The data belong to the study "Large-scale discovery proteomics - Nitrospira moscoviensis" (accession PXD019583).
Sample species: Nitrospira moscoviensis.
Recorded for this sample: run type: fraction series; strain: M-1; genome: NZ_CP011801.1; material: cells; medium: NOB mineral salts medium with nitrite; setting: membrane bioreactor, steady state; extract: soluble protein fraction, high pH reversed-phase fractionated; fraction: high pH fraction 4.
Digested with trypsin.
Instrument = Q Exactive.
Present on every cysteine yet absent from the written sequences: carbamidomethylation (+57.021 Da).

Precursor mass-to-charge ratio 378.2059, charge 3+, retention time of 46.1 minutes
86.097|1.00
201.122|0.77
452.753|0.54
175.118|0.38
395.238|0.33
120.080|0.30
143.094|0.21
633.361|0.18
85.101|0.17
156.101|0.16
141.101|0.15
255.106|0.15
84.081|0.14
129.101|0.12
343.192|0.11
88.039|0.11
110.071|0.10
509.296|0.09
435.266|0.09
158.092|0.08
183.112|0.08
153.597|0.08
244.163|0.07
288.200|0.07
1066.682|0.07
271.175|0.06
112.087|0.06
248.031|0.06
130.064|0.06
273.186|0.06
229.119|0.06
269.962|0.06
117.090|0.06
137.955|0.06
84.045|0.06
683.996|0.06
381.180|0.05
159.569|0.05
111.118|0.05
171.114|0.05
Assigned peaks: y1 = 175.118; y2 = 288.200; y3 = 435.266; y5 = 633.361; y6 2+ = 395.238; y7 2+ = 452.753; y8 2+ = 509.296; b2 = 229.119; y1-NH3 = 158.092; y2-NH3 = 271.175; a1 = 88.039; a2 = 201.122; imm(L/I) = 86.097; imm(R-NH3) = 112.087; imm(F) = 120.080
Peptide: DLDRPTFLR
Match probability: 99%
Precursor mass error: -6.9 ppm
Matched intensity: 64%
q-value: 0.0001
Source protein: Cell division protein FtsZ (ftsZ, A0A0K2G883)
Protein's organism: Nitrospira moscoviensis
Precursor neutral mass: 1131.596 Da
Stretches of unproven order: P5-T6